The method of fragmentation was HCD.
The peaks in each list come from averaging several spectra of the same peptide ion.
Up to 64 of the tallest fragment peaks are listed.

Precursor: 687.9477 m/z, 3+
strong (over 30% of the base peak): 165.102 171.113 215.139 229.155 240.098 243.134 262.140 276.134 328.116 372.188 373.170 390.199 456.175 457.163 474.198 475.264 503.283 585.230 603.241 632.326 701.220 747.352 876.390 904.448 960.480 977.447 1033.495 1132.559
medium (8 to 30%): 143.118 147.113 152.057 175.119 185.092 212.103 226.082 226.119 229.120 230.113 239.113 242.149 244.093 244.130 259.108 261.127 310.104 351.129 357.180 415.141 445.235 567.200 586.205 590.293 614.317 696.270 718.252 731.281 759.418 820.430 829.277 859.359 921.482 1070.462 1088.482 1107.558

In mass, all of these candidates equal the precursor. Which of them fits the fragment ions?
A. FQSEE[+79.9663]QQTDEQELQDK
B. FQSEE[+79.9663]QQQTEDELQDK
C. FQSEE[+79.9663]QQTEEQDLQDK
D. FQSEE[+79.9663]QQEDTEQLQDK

Candidate B. The b and y ions that match come to 8 for A, 11 for B, 7 for C and 7 for D.

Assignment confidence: 0.99
Peak annotations: 977.447 [y8], 747.352 [y6], 876.390 [y7], 262.140 [y2], 474.198 [b4-H2O], 373.170 [y3-NH3], 503.283 [y4], 390.199 [y3], 215.139 [int EL-CO], 701.220 [b5], 276.134 [b2], 243.134 [int EL], 632.326 [y5], 372.188 [y3-H2O], 1088.482 [y9-NH3], 147.113 [y1], 244.130 [y2-H2O], 244.093 [int QD], 242.149 [int LQ], 212.103 [int QT-H2O], 259.108 [b2-NH3], 829.277 [b6], 230.113 [int QT], 614.317 [y5-H2O], 357.180 [int LQD]